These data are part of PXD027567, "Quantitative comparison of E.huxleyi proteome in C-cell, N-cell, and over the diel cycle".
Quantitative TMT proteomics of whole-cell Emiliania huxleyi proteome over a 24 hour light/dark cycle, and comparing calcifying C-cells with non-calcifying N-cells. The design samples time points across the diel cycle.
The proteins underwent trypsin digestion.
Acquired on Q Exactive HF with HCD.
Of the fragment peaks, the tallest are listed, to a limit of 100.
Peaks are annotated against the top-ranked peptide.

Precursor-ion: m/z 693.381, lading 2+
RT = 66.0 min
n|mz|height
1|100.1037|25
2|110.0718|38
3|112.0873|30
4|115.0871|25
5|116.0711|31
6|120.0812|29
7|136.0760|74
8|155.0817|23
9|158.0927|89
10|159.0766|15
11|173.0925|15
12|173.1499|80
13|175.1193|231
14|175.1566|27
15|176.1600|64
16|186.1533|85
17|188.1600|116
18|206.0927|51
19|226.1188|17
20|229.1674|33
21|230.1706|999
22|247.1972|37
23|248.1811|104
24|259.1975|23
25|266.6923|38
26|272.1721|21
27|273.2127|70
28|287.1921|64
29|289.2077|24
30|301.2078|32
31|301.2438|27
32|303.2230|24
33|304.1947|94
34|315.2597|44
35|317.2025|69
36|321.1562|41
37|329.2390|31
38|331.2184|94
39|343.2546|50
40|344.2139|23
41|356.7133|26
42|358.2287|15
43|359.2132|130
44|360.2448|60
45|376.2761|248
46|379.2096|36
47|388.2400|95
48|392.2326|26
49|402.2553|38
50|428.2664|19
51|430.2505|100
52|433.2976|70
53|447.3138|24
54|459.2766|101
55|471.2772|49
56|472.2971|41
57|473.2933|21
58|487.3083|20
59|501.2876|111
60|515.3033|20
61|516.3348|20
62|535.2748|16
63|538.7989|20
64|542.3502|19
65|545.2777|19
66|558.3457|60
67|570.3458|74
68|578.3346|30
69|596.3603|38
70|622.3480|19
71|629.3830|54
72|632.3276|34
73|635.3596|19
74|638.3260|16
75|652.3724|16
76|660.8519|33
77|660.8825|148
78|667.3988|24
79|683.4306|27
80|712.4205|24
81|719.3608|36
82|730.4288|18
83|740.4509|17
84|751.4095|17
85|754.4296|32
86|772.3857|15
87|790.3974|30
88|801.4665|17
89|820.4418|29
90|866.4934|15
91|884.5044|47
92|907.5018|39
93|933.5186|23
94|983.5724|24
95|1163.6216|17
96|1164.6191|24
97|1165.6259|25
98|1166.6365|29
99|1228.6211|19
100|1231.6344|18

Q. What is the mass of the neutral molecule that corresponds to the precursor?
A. First m/z − 1.00728, then × 2: 1384.747 Da.

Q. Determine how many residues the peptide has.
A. 9 amino acid residues.

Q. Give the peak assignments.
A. 376.2761 y1 +K[+229.1629]; 433.2976 y2 +G; 596.3603 y3 +Y; 667.3988 y4 +A; 754.4296 y5 +S; 359.2132 b1 +[+229.1629]-E; 430.2505 b2 +A; 501.2876 b3 +A; 632.3276 b4 +M; 719.3608 b5 +S; 790.3974 b6 +A; 772.3857 b6-H2O; 331.2184 a1; 402.2553 a2; 473.2933 a3; 136.0760 immonium Y; 230.1706 cleaved tag

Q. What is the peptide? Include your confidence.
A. [+229.1629]-EAAMSAYGK[+229.1629]
ID confidence: 99%

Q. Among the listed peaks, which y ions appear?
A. y1, y2, y3, y4 and y5.

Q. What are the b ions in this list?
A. b1, b2, b3, b4, b5 and b6.

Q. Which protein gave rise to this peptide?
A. Dihydrolipoyl dehydrogenase (DLD1, R1FEK3), residues 483 to 491.

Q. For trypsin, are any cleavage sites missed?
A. None present.